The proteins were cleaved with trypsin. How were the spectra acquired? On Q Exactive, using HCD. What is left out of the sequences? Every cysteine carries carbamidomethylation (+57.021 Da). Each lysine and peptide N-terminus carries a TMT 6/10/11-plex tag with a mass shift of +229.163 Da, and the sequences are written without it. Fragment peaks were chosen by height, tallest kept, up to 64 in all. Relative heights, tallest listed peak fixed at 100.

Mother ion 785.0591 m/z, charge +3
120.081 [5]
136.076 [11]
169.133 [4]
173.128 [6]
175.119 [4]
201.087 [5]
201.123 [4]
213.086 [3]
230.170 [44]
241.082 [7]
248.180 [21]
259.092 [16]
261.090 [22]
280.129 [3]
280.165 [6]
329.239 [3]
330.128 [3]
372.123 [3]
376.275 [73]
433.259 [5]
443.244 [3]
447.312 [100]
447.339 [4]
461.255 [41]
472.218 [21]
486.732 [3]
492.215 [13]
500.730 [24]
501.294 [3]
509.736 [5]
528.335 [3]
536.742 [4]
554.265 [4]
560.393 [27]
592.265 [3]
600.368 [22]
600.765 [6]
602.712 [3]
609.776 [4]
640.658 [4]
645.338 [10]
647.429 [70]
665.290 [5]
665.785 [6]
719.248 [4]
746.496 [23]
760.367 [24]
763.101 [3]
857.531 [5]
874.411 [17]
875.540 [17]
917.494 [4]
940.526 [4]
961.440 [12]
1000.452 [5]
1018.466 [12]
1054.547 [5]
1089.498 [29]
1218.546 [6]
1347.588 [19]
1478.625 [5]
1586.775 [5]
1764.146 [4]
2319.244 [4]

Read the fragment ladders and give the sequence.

The precursor has m/z 785.0591 and charge 3+, which gives a neutral mass of 2352.155 Da.

Reading the y ions from the C-terminus, with water plus a proton (19.018) as the start:
y1 376.275: +357.257 = K(+229.16)
y2 447.312: +71.037 = A
y3 560.393: +113.081 = L/I
y4 647.429: +87.036 = S
y5 746.496: +99.067 = V
y6 875.540: +129.044 = E
From: last y ion; to: whole peptide (MH+); difference: 1477.62 = unidentified residues

b series, read from the N-terminus, beginning at a proton (1.007):
b ion 461.255: +460.248 = maybe A + C(+57.02), after taking off the terminal +229.16; order not shown
b ion 645.338: +184.083 = maybe P + S; order not shown
b ion 760.367: +115.029 = D
b ion 874.411: +114.044 = N
b ion 961.440: +87.029 = S
b ion 1018.466: +57.026 = G
b ion 1089.498: +71.032 = A
b ion 1218.546: +129.048 = E
b ion 1347.588: +129.042 = E
b ion 1478.625: +131.037 = M

From these steps alone: <gap 460.248><gap 184.083>DNSGAEEMEVSLAK. Any L could be I.

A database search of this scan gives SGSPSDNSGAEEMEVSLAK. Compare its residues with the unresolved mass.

[+229.1629]-SGS weighs 460.248, for the gap of 460.248.
PS weighs 184.085, for the gap of 184.083.
Peptide mass: 2352.152 Da (calculated).

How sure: very high, 99%
Fragment annotation: y1 = 376.275, y2 = 447.312, y3 = 560.393, y4 = 647.429, y5 = 746.496, y6 = 875.540, b3 = 461.255, b5 = 645.338, b6 = 760.367, b7 = 874.411, b8 = 961.440, b9 = 1018.466, b10 = 1089.498, b11 = 1218.546, b12 = 1347.588, b13 = 1478.625, y6-H2O = 857.531, b3-H2O = 443.244, b9-H2O = 1000.452, a3 = 433.259, int SL-CO = 173.128, int AE = 201.087, int SL = 201.123, int EE-H2O = 241.082, int EE = 259.092, int EM = 261.090, int AEE = 330.128, intact tag = 230.170